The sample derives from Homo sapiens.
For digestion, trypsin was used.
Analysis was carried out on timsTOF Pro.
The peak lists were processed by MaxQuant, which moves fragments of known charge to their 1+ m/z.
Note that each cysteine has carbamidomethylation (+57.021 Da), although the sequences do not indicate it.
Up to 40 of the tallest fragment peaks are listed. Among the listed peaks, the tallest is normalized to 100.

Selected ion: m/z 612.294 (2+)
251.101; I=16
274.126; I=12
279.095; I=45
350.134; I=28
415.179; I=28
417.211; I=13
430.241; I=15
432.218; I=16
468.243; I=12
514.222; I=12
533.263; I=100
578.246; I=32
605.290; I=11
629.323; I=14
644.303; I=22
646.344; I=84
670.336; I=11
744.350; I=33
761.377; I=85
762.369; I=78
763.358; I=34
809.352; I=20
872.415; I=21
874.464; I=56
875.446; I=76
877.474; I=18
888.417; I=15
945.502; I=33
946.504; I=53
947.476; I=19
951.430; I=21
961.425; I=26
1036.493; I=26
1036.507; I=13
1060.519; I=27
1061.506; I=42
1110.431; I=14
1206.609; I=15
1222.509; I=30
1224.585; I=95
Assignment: YN[Deamidated]ALDLTNNGK
Est. probability: 90%
Modifications: deamidation on N2; Intensity explained: 46%; Cleavages seen: 7 of 10; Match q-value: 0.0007; Order taken from the database: N8-K11
Annotated peaks:
251.101 → a2
279.095 → b2
350.134 → b3
415.179 → int N[Deamidated]ALD
432.218 → y4
533.263 → y5
578.246 → b5
629.323 → y6-NH3
646.344 → y6
744.350 → y7-NH3
761.377 → y7
874.464 → y8
888.417 → b8-H2O
945.502 → y9
1060.519 → y10